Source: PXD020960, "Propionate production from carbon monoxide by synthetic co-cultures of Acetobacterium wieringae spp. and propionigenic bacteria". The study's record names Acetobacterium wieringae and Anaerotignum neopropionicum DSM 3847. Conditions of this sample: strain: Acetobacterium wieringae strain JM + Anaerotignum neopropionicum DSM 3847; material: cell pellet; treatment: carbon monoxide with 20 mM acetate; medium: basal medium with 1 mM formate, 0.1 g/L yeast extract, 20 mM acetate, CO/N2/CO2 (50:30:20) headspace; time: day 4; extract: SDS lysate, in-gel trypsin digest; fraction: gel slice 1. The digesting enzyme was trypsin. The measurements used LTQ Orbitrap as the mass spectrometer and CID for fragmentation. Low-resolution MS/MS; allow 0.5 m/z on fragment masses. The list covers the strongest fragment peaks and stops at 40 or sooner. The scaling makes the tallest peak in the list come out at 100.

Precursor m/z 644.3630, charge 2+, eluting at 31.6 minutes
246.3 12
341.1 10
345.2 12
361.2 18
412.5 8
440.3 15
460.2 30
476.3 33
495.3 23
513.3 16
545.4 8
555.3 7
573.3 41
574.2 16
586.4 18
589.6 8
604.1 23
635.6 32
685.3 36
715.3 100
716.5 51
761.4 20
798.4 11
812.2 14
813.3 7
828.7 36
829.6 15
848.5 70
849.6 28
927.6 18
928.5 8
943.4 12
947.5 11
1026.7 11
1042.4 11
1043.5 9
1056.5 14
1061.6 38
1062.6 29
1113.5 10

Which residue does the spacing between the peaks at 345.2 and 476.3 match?
Observed difference: 131.1. Matching residue: methionine (M). Residue mass: 131.0.

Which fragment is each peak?
m/z 246.3: y2+ +AR
m/z 345.2: y3+ +V
m/z 476.3: y4+ +M
m/z 589.6: y5+ +I
m/z 761.4: y7+ +DG
m/z 848.5: y8+ +S
m/z 947.5: y9+ +V
m/z 1061.6: y10+ +N
m/z 341.1: b3+ +ILN
m/z 440.3: b4+ +V
m/z 943.4: b9+
m/z 1113.5: b11+ +VA
m/z 635.6: prec-H2O++
m/z 849.6: y8+ 13C
m/z 1062.6: y10+ 13C

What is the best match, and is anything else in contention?
ILNVSDGIMVAR (confidence 0.99)